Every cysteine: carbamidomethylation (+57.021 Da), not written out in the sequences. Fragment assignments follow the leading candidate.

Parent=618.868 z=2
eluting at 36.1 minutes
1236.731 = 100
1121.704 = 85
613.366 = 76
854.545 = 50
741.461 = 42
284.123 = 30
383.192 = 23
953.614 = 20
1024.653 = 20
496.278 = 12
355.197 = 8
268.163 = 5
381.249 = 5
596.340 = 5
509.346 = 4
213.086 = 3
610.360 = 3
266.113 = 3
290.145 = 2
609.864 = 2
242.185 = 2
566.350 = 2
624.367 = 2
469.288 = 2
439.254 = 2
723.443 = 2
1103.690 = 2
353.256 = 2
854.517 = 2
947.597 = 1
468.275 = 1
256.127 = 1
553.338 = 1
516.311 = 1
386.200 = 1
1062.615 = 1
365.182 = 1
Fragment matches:
213.086: b2+
242.185: LK internal
256.127: a3+
266.113: b3-H2O+
268.163: PAV internal
284.123: b3+
290.145: y2+
355.197: a4+
365.182: b4-H2O+
381.249: PAVL internal
383.192: b4+
386.200: y3-NH3+
439.254: PLLD internal
496.278: b5+
509.346: PAVLK internal
516.311: y4+
596.340: y5-NH3+
609.864: precursor-H2O++
610.360: precursor-NH3++
613.366: y5+
624.367: b6+
723.443: y6-H2O+
741.461: y6+
854.545: y7+
947.597: b9+
953.614: y8+
1024.653: y9+
1062.615: b10+
1103.690: y10-H2O+
1121.704: y10+
1236.731: precursor+
Call: DPAVLKPLLDR
Reliability: 99%
Molecular formula: C56H97N15O16
Intensity explained: 98%
Bond coverage: 9 of 10
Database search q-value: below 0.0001
From protein: Myo-inositol catabolism protein IolE (iolE, A0A0H3C7Q5)
Stretches of unproven order: none

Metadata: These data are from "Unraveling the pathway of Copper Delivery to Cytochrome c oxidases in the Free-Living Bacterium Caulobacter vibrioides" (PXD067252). Organism: Caulobacter vibrioides NA1000. Sample details: strain: NA1000; material: whole cells. The peptides result from digestion with trypsin. MS instrument: timsTOF Pro.